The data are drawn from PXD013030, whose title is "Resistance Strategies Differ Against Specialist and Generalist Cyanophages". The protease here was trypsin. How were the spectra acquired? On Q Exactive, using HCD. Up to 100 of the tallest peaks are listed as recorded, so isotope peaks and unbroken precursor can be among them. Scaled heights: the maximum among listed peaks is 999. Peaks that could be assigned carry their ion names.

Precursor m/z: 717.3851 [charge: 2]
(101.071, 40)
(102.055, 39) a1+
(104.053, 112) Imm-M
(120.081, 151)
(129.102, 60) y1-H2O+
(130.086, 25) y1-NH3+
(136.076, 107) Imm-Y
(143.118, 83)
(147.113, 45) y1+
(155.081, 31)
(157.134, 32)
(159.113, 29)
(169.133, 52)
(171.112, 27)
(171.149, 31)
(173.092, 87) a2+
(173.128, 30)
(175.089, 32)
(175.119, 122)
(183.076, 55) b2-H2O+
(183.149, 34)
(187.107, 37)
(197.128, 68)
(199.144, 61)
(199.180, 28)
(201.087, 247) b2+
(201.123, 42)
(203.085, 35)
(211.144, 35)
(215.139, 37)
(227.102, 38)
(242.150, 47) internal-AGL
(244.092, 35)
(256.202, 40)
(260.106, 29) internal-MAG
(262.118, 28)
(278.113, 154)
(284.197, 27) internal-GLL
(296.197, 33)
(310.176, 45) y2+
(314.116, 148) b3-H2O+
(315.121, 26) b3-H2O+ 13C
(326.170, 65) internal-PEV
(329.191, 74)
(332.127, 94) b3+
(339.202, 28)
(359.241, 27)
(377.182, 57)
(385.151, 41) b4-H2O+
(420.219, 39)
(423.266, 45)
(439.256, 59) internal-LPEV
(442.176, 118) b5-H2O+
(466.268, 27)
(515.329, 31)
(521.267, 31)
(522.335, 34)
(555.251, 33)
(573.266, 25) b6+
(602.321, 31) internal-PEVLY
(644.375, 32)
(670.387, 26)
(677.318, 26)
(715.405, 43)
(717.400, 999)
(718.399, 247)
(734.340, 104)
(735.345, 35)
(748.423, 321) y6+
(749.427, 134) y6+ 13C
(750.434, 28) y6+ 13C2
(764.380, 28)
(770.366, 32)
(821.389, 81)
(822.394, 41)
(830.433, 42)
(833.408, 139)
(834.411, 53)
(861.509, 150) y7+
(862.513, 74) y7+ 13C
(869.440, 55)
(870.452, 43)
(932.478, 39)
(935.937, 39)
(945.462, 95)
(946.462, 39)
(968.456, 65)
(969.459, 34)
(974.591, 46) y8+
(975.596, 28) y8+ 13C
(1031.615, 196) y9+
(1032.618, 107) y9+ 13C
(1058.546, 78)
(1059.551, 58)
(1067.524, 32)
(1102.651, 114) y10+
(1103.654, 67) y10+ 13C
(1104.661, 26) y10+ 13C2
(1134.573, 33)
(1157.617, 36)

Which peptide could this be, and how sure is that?
EAMAGLLPEVLYK (high)

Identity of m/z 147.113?
The peak at m/z 147.113 belongs to y1+, i.e. the last residue (K), charge 1+.

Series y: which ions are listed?
y1, y2, y6, y7, y8, y9 and y10.